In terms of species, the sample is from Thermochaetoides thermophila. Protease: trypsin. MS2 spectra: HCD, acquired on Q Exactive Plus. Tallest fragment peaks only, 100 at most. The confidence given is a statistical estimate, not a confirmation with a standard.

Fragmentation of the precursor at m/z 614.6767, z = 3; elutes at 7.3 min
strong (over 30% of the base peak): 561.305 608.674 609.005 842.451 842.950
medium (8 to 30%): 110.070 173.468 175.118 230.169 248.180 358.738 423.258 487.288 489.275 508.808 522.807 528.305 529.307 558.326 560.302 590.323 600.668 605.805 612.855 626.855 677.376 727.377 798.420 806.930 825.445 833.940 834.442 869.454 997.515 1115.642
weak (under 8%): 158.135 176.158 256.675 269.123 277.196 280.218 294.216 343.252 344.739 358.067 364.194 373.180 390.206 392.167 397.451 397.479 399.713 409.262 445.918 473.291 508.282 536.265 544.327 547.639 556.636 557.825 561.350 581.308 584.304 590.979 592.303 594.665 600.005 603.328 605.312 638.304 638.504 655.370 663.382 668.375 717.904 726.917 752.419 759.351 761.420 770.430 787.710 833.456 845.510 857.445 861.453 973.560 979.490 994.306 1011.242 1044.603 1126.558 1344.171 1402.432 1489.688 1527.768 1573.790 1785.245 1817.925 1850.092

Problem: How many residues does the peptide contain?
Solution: 12 residues long.

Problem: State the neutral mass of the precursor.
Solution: It comes to 1841.008 Da, via (m/z − 1.00728) × 3.

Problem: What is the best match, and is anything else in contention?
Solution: (tmt)-K(tmt)EEQAAHTVSQR - secure, 99%

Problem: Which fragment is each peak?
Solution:
* 175.12 = y_1
* 390.21 = y_3
* 489.28 = y_4
* 590.32 = y_5
* 727.38 = y_6
* 364.19 = y_6^2
* 798.42 = y_7
* 399.71 = y_7^2
* 869.45 = y_8
* 997.52 = y_9
* 1126.56 = y_10
* 294.22 = b_1^2
* 358.74 = b_2^2
* 845.51 = b_3
* 423.26 = b_3^2
* 973.56 = b_4
* 487.29 = b_4^2
* 1044.60 = b_5
* 522.81 = b_5^2
* 1115.64 = b_6
* 558.33 = b_6^2
* 626.86 = b_7^2
* 677.38 = b_8^2
* 726.92 = b_9^2
* 770.43 = b_10^2
* 373.18 = y_3-17
* 668.38 = b_8-18^2
* 717.90 = b_9-18^2
* 761.42 = b_10-18^2
* 825.45 = b_11-18^2
* 608.67 = prec-18^3
* 609.01 = prec-17^3
* 110.07 = immonium H
* 230.17 = tag ion